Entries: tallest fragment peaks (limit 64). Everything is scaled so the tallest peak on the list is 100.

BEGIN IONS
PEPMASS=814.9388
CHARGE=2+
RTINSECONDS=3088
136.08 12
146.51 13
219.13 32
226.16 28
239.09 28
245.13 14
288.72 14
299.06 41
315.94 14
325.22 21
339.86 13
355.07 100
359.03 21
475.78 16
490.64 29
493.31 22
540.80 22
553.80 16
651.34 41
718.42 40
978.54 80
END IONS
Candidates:
#1 VPKPAPQPYPFTSSL	good, 90%
PTMs: none; Formula: C78H117N17O21; Theoretical neutral mass: 1627.8610 Da; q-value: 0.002; Protein's organism: Homo sapiens; Measured neutral mass: 1627.863 Da; Stretches of unproven order: V1-K3, P4-A5, P6-Q7, P8-Y9, P10-S13, S14-L15
Matched peaks: 136.08: imm. Y; 219.13: y(2); 226.16: PK internal; 245.13: PF internal; 325.22: b(3); 493.31: b(5); 651.34: y(6); 718.42: b(7); 978.54: b(9)

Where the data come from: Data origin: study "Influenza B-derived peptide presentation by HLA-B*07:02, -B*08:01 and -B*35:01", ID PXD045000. Organism of origin: Homo sapiens. Conditions of this sample: strain: C1R.B*07:02; material: B-lymphoblastoid cells; genotype: transfected with HLA-B*07:02; treatment: uninfected; extract: HLA class I peptides immunopurified with W6/32 antibody; fraction: pool 2. The samples were not digested with a protease. Spectra were acquired on Q Exactive.